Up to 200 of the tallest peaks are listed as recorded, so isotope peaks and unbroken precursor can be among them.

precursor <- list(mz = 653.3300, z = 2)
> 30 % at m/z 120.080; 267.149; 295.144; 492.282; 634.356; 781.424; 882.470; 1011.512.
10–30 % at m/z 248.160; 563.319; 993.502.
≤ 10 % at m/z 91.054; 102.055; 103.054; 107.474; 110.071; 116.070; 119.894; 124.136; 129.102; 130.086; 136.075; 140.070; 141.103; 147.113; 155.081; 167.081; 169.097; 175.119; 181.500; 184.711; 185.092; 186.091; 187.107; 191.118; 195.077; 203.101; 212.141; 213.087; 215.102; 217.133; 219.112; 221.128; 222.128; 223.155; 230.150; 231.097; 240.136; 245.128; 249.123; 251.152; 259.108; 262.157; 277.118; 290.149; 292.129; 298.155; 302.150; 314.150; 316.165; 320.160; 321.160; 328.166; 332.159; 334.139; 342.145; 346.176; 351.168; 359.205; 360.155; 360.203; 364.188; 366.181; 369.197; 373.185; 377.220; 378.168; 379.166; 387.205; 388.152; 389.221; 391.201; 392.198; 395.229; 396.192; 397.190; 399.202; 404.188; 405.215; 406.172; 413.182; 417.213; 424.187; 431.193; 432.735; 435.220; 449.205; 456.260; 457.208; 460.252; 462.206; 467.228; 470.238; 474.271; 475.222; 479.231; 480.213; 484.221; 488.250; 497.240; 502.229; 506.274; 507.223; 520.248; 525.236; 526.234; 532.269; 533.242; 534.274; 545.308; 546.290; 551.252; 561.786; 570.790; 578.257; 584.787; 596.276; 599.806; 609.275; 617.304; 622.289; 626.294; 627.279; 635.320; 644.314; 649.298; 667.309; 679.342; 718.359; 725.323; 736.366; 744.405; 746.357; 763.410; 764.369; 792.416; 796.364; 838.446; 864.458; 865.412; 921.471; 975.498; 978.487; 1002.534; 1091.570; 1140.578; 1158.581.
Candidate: FFETFAAPFTK
Certainty: 99%
Modifications: none
Elemental formula: C66H88N12O16
Precursor mass error: +1.0 ppm
Explained intensity: 86%
Backbone bonds with an ion: 10 of 10
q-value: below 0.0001
Precursor neutral mass: 1304.645 Da
Fragment annotation:
102.055	imm(E)
120.080	imm(F)
129.102	y1-H2O
130.086	y1-NH3
141.103	int(AP-CO)
147.113	y1
169.097	int(AP)
191.118	int(FA-CO)
203.101	int(ET-CO)
213.087	int(ET-H2O)
217.133	int(PF-CO)
219.112	int(FA)
221.128	int(TF-CO)
230.150	y2-H2O
231.097	int(ET)
240.136	int(AAP)
245.128	int(PF)
248.160	y2
249.123	int(TF)
259.108	int(FE-H2O)
267.149	a2
277.118	int(FE)
290.149	int(FAA)
295.144	b2
302.150	int(TFA-H2O)
316.165	int(APF)
320.160	int(TFA)
321.160	int(TFA) isotope
328.166	int(PFT-H2O)
346.176	int(PFT)
360.155	int(FET-H2O)
377.220	y3-H2O
378.168	int(FET)
387.205	int(FAAP)
391.201	int(TFAA)
395.229	y3
396.192	a3
406.172	b3-H2O
417.213	int(APFT)
424.187	b3
432.735	y8-H2O^2
449.205	int(ETFA)
474.271	y4-H2O
492.282	y4
497.240	a4
507.223	b4-H2O
525.236	b4
545.308	y5-H2O
546.290	y5-NH3
563.319	y5
570.790	y10-H2O^2
634.356	y6
725.323	b6-H2O
763.410	y7-H2O
781.424	y7
796.364	b7-H2O
864.458	y8-H2O
882.470	y8
993.502	y9-H2O
1011.512	y9
1140.578	y10-H2O
1158.581	y10

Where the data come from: The sample comes from Lathyrus oleraceus. The digesting enzyme was trypsin. Acquisition was done on Orbitrap Eclipse.